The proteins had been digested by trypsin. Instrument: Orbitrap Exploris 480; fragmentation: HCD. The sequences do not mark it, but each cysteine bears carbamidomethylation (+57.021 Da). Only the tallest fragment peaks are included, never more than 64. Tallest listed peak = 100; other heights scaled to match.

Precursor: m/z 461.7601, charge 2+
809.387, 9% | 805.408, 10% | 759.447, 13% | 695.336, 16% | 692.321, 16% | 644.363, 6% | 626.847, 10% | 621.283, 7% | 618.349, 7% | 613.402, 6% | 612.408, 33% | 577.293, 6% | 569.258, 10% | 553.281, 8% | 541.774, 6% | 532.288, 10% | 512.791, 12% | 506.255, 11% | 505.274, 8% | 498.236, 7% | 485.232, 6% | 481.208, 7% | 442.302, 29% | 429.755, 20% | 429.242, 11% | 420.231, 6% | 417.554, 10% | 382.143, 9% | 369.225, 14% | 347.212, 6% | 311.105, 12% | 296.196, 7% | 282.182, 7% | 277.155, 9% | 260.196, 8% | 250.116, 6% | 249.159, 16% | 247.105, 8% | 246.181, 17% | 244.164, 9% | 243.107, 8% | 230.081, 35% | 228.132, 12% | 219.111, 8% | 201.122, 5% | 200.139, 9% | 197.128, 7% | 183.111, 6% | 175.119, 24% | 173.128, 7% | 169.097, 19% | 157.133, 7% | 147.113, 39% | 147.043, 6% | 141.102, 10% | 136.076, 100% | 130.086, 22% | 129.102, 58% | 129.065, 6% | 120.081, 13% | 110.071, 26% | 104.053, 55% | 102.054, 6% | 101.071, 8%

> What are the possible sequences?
{"YM[+15.9949]AVPVVK": "90%"}

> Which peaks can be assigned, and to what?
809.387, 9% ? | 805.408, 10% ? | 759.447, 13% y7 | 695.336, 16% ? | 692.321, 16% ? | 644.363, 6% ? | 626.847, 10% ? | 621.283, 7% ? | 618.349, 7% ? | 613.402, 6% ? | 612.408, 33% y6 | 577.293, 6% ? | 569.258, 10% ? | 553.281, 8% ? | 541.774, 6% ? | 532.288, 10% ? | 512.791, 12% ? | 506.255, 11% ? | 505.274, 8% ? | 498.236, 7% ? | 485.232, 6% ? | 481.208, 7% b4 | 442.302, 29% y4 | 429.755, 20% p-CH4SO^2+ | 429.242, 11% ? | 420.231, 6% ? | 417.554, 10% ? | 382.143, 9% b3 | 369.225, 14% ? | 347.212, 6% ? | 311.105, 12% b2 | 296.196, 7% internal-VPV | 282.182, 7% ? | 277.155, 9% ? | 260.196, 8% ? | 250.116, 6% ? | 249.159, 16% ? | 247.105, 8% b2-CH4SO | 246.181, 17% y2 | 244.164, 9% ? | 243.107, 8% ? | 230.081, 35% ? | 228.132, 12% ? | 219.111, 8% ? | 201.122, 5% ? | 200.139, 9% ? | 197.128, 7% ? | 183.111, 6% ? | 175.119, 24% ? | 173.128, 7% ? | 169.097, 19% ? | 157.133, 7% ? | 147.113, 39% y1 | 147.043, 6% ? | 141.102, 10% ? | 136.076, 100% immonium Y | 130.086, 22% y1-NH3 | 129.102, 58% y1-H2O | 129.065, 6% ? | 120.081, 13% ? | 110.071, 26% ? | 104.053, 55% immonium M | 102.054, 6% ? | 101.071, 8% ?
Further peaks fit a co-eluting peptide: MPALYIADGHHR (3+), giving y1 175.119, y4 506.255, y5 621.283, y6 692.321, y7 805.408